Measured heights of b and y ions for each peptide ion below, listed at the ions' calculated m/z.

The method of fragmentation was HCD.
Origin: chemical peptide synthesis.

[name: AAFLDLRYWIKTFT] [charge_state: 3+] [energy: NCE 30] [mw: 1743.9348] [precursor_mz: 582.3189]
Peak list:
(120.07;16) <y1>
(143.08;56) <b2>
(267.13;17) <y2>
(290.15;27) <b3>
(368.18;13) <y3>
(403.23;2) <b4>
(496.28;30) <y4>
(518.26;7) <b5>
(557.81;3) <y8²⁺>
(609.36;10) <y5>
(614.35;64) <y9²⁺>
(671.86;100) <y10²⁺>
(728.40;84) <y11²⁺>
(801.94;70) <y12²⁺>
(837.46;14) <y13²⁺>
(950.51;3) <b8>

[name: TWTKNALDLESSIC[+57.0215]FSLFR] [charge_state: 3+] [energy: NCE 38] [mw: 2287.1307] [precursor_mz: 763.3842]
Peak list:
(175.12;23) <y1>
(288.13;27) <b2>
(322.19;14) <y2>
(389.18;4) <b3>
(415.20;4) <y6²⁺>
(435.27;12) <y3>
(465.74;6) <b8²⁺>
(517.28;1) <b4>
(522.30;34) <y4>
(631.32;5) <b5>
(669.37;40) <y5>
(702.36;7) <b6>
(815.44;6) <b7>
(829.40;100) <y6>
(829.42;100) <y14²⁺>
(930.47;30) <b8>
(942.49;29) <y7>
(1029.52;23) <y8>
(1043.55;5) <b9>
(1116.55;36) <y9>
(1172.59;1) <b10>
(1245.59;12) <y10>
(1358.68;2) <y11>
(1473.70;1) <y12>

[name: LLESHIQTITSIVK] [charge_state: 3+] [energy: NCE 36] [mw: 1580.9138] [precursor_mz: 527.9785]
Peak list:
(147.11;89) <y1>
(227.18;44) <b2>
(246.18;100) <y2>
(274.18;2) <y5²⁺>
(290.66;2) <b5²⁺>
(356.22;2) <b3>
(359.27;16) <y3>
(446.30;32) <y4>
(461.75;6) <b8²⁺>
(547.34;54) <y5>
(570.34;68) <y10²⁺>
(580.31;35) <b5>
(613.86;40) <y11²⁺>
(660.43;22) <y6>
(678.38;34) <y12²⁺>
(693.39;9) <b6>
(734.92;41) <y13²⁺>
(761.48;52) <y7>
(821.45;7) <b7>
(889.54;94) <y8>
(922.50;19) <b8>
(1002.62;64) <y9>
(1035.58;2) <b9>
(1139.68;5) <y10>
(1223.66;3) <b11>
(1226.71;5) <y11>